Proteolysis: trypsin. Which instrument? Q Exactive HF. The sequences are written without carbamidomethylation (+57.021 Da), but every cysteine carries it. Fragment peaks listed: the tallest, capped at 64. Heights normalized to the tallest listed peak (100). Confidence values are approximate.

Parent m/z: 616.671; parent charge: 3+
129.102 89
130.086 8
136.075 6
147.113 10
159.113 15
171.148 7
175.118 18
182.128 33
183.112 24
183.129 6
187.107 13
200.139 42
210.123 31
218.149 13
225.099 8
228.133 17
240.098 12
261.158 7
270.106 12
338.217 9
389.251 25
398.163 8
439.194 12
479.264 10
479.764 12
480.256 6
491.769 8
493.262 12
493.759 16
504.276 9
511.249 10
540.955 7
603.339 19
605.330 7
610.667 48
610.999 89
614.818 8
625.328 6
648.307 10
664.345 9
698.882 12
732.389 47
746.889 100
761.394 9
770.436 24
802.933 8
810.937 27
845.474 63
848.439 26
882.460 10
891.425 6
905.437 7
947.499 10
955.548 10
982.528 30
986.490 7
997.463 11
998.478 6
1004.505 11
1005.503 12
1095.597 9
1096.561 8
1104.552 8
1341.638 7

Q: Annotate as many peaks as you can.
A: 175.118 -> y1, 389.251 -> y3, 504.276 -> y4, 603.339 -> y5, 732.389 -> y6, 845.474 -> y7, 982.528 -> y8, 491.769 -> y8²⁺, 746.889 -> y13²⁺, 810.937 -> y14²⁺, 228.133 -> b2, 625.328 -> b6, 210.123 -> b2-H2O, 338.217 -> b3-H2O, 986.490 -> b9-NH3, 493.262 -> b9-H2O²⁺, 493.759 -> b9-NH3²⁺, 614.818 -> b11-NH3²⁺, 664.345 -> b12-NH3²⁺, 200.139 -> a2, 610.667 -> p-H2O³⁺, 610.999 -> p-NH3³⁺, 270.106 -> int. PGD, 398.163 -> int. PGDQ, 511.249 -> int. PGDQL, 648.307 -> int. PGDQLH

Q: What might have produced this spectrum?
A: QVKPGDQLHLEVDITR [near certain]

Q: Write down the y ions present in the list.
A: y1, y3, y4, y5, y6, y7, y8, y13 and y14.